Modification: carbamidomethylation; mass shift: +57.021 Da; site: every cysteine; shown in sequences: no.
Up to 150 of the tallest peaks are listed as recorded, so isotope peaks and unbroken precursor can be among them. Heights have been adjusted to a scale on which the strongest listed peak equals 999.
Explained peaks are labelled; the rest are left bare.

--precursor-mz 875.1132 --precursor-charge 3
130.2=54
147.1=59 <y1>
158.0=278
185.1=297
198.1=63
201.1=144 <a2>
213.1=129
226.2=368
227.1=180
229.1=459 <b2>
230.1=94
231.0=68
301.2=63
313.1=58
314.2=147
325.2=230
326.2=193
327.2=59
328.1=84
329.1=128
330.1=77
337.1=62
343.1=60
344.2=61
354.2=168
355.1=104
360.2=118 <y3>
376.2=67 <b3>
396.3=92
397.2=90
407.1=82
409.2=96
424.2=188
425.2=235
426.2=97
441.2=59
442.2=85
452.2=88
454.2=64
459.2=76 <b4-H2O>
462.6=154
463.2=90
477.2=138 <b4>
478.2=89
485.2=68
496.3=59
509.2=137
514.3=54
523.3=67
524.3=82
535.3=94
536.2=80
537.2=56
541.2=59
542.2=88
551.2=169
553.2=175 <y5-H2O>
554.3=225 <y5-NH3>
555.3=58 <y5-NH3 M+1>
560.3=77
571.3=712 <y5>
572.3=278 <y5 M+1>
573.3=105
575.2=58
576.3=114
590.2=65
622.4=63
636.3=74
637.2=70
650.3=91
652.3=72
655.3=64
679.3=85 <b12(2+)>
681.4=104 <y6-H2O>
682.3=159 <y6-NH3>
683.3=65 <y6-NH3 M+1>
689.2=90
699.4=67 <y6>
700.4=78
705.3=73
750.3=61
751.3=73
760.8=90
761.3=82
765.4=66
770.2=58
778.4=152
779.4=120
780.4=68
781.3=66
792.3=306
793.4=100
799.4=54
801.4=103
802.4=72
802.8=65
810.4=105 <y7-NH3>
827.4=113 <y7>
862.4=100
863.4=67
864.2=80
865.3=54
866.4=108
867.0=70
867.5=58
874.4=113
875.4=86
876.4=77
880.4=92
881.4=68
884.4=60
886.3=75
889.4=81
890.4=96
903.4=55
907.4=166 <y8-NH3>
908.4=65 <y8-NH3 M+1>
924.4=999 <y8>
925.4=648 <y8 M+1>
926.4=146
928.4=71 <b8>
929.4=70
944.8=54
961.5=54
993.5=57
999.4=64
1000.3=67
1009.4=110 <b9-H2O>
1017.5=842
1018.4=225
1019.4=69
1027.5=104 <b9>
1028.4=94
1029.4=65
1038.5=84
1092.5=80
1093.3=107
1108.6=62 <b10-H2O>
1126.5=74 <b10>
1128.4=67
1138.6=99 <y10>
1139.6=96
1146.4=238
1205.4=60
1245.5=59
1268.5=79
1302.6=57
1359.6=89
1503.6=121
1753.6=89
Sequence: VEFTPEPQVVETETLPQQPNNVK [90%]
Chemical formula: C116H183N29O40
Calculated monoisotopic mass: 2622.3177 Da
Precursor error: +0.0 ppm
Bond coverage: 14 of 22
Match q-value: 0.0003
Organism: Trichodesmium erythraeum
Observed mass: 2622.318 Da

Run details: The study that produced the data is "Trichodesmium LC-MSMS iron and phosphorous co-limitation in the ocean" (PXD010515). Sample: Trichodesmium erythraeum IMS101. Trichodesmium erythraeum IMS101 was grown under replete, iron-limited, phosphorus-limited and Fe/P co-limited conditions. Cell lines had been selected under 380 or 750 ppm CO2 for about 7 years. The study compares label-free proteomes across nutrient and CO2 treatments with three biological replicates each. Recorded for this sample: strain: IMS101. The peptides come from proteins digested with trypsin. Data acquired on Orbitrap Fusion. Low-resolution MS/MS; allow 0.5 m/z on fragment masses.